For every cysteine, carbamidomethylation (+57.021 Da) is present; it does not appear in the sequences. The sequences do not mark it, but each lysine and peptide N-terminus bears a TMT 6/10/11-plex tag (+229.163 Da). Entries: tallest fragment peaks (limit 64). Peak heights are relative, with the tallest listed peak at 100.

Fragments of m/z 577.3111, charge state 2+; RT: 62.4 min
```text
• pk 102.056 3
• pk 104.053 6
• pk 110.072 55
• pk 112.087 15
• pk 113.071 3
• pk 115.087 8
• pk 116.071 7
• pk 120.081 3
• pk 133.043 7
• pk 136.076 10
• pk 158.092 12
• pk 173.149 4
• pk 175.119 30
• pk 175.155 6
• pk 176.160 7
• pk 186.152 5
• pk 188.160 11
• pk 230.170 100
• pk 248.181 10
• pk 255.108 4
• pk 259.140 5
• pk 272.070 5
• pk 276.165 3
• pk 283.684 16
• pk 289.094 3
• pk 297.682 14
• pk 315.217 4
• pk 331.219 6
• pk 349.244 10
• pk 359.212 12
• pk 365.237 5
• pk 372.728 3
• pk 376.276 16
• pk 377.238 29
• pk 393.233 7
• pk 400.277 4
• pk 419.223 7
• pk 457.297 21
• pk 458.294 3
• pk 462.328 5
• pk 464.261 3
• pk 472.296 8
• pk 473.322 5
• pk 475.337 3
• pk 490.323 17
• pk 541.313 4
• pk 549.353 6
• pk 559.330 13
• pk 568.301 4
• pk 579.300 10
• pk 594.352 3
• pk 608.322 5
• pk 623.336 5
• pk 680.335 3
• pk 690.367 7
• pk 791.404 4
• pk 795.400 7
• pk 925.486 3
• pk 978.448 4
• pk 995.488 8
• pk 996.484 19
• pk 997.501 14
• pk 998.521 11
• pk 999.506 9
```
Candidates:
1. ELSMTSTR (0.99)
PTMs: only the fixed ones
Molecular formula: C44[13C]4H85N12[15N]O17S
Monoisotopic mass: 1152.6012 Da
Intensity explained: 36%
Bonds covered: 6 of 7
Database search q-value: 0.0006
Protein: Protein AMBP (AMBP, A0A8P0N689)
Protein positions: 78-85
Species: Canis lupus
Precursor neutral mass: 1152.608 Da
Residues whose order the peaks leave open: T5-S6
Marked peaks:
ion	m/z
immonium E	102.056
immonium M	104.053
immonium R-NH3	112.087
y1-NH3	158.092
y1	175.119
intact tag	230.170
y2-NH3	259.140
y2	276.165
a1	331.219
b1	359.212
b2	472.296
b3-H2O	541.313
b3	559.330
precursor-H2O(2+)	568.301
b4	690.367
y7	795.400

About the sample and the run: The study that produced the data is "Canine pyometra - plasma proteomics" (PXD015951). The sample analysed here came from Canis lupus familiaris. The sample: material: blood plasma. For digestion, trypsin was used. What were the spectra measured on? Q Exactive Plus.